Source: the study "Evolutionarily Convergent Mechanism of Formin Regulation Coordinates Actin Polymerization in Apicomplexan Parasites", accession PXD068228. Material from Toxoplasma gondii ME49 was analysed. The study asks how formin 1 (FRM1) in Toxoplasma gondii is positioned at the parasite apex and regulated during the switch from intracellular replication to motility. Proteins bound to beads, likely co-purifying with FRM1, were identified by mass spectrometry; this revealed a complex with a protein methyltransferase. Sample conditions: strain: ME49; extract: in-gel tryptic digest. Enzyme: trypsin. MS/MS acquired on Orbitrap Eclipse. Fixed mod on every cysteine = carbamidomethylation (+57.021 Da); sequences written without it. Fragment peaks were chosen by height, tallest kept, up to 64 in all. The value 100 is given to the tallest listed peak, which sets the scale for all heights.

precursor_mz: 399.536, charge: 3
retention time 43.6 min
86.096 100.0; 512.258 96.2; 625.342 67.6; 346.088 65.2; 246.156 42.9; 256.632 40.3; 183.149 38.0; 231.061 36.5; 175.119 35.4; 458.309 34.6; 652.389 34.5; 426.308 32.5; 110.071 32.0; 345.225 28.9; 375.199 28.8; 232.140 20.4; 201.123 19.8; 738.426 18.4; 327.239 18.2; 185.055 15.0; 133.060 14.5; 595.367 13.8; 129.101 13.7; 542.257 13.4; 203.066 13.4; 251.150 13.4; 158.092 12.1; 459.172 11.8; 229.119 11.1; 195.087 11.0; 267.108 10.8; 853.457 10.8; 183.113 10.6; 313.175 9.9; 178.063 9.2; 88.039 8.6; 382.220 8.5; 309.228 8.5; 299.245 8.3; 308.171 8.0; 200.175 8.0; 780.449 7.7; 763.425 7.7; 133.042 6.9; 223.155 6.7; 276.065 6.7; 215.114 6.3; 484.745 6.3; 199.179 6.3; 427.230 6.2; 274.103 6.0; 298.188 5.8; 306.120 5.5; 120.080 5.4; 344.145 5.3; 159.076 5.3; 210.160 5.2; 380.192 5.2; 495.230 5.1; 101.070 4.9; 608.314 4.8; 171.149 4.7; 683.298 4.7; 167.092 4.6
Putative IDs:
- LDDDLLHEAR - very high
Modified residues: none | Monoisotopic mass: 1195.5833 Da | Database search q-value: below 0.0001 | Protein's organism: Toxoplasma gondii | Residues whose order the peaks leave open: none
Ion assignments:
86.096 100.0 imm(L/I); 512.258 96.2 y4; 625.342 67.6 y5; 346.088 65.2 internal DDD; 246.156 42.9 y2; 256.632 40.3 y4²⁺; 183.149 38.0 n/a; 231.061 36.5 internal DD; 175.119 35.4 y1; 458.309 34.6 n/a; 652.389 34.5 n/a; 426.308 32.5 n/a; 110.071 32.0 imm(H); 345.225 28.9 n/a; 375.199 28.8 y3; 232.140 20.4 n/a; 201.123 19.8 a2; 738.426 18.4 y6; 327.239 18.2 n/a; 185.055 15.0 n/a; 133.060 14.5 n/a; 595.367 13.8 n/a; 129.101 13.7 n/a; 542.257 13.4 y9²⁺; 203.066 13.4 internal DD-CO; 251.150 13.4 internal LH; 158.092 12.1 y1-NH3; 459.172 11.8 b4; 229.119 11.1 b2; 195.087 11.0 n/a; 267.108 10.8 internal HE; 853.457 10.8 y7; 183.113 10.6 n/a; 313.175 9.9 y5²⁺; 178.063 9.2 n/a; 88.039 8.6 imm(D); 382.220 8.5 n/a; 309.228 8.5 n/a; 299.245 8.3 n/a; 308.171 8.0 n/a; 200.175 8.0 n/a; 780.449 7.7 n/a; 763.425 7.7 n/a; 133.042 6.9 n/a; 223.155 6.7 internal LH-CO; 276.065 6.7 n/a; 215.114 6.3 n/a; 484.745 6.3 y8²⁺; 199.179 6.3 n/a; 427.230 6.2 y7²⁺; 274.103 6.0 n/a; 298.188 5.8 n/a; 306.120 5.5 n/a; 120.080 5.4 n/a; 344.145 5.3 b3; 159.076 5.3 n/a; 210.160 5.2 n/a; 380.192 5.2 internal LHE; 495.230 5.1 y4-NH3; 101.070 4.9 n/a; 608.314 4.8 y5-NH3; 171.149 4.7 n/a; 683.298 4.7 n/a; 167.092 4.6 n/a
Looks chimeric with: KVVVIDCQGHLLGR (4+, m/z 399.23): 232.140 is y2, 327.239 is b3, 345.225 is y3, 426.308 is b4, 458.309 is y4, 595.367 is y5, 652.389 is y6, 780.449 is y7